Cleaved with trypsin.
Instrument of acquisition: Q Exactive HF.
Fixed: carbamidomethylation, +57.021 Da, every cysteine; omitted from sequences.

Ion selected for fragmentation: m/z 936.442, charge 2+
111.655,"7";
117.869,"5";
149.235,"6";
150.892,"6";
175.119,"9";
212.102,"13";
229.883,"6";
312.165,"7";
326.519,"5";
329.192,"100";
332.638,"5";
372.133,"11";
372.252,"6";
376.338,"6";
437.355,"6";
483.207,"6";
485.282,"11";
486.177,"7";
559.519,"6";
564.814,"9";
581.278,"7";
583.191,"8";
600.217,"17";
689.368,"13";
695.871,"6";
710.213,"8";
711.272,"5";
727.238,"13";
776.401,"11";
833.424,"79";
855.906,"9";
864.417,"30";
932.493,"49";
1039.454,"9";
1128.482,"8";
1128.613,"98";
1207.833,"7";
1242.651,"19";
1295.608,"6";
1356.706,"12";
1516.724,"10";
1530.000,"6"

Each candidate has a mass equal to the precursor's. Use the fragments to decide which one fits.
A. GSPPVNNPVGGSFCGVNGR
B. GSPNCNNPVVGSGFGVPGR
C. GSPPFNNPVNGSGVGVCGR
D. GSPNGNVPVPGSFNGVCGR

Option: B; peptide: GSPNCNNPVVGSGFGVPGR. Count the b and y ions that match: 2 for A, 14 for B, 2 for C and 3 for D.

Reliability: high
Peak annotations: {"175.119": "y1 +R", "329.192": "y3 +PG", "485.282": "y5 +GV", "689.368": "y7 +GF", "776.401": "y8 +S", "833.424": "y9 +G", "932.493": "y10 +V", "1128.613": "y12 +PV", "564.814": "y12(2+)", "1242.651": "y13 +N", "1356.706": "y14 +N", "1516.724": "y15 +C", "864.417": "y17(2+) +PN", "1039.454": "b10", "312.165": "y3-17", "855.906": "y17-17(2+)", "727.238": "b7-17", "212.102": "internal PN", "372.133": "internal PNC", "486.177": "internal PNCN", "600.217": "internal PNCNN"}